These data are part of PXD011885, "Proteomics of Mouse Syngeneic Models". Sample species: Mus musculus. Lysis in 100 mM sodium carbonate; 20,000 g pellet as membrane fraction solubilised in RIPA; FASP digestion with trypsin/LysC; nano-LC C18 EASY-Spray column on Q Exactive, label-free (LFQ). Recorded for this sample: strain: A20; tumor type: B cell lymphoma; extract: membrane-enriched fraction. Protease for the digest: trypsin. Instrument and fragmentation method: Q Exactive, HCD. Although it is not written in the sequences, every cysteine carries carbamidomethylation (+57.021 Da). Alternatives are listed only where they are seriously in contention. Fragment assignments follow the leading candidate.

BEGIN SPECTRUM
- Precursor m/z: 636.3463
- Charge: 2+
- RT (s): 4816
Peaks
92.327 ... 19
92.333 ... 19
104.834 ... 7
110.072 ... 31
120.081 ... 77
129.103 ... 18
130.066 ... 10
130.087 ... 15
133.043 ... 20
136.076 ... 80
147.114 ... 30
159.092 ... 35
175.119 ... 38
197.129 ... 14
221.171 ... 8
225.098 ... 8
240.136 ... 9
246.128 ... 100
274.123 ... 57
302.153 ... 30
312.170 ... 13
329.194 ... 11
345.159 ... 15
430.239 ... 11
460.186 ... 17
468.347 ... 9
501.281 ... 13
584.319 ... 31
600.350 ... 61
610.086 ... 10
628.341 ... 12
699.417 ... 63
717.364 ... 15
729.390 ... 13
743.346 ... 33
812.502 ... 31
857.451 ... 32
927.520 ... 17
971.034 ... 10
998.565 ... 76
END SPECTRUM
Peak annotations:
mz,ion
246.13,a2
998.57,y10
699.42,y7
600.35,y6
274.12,b2
175.12,y1
812.50,y8
133.04,a1
927.52,y9
460.19,b4
345.16,b3
312.17,y3-NH3
501.28,y5
329.19,y3
430.24,y4
Best hit: CLADIVVATPGR
Estimated probability: 99%
Modifications: only the fixed ones
Formula: C54H94N16O17S
Theoretical neutral mass: 1270.6704 Da
Precursor error: +6.0 ppm
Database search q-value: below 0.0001
Taxon: Mus musculus
Precursor neutral mass: 1270.678 Da
Residues whose order the peaks leave open: C1-L2, P10-G11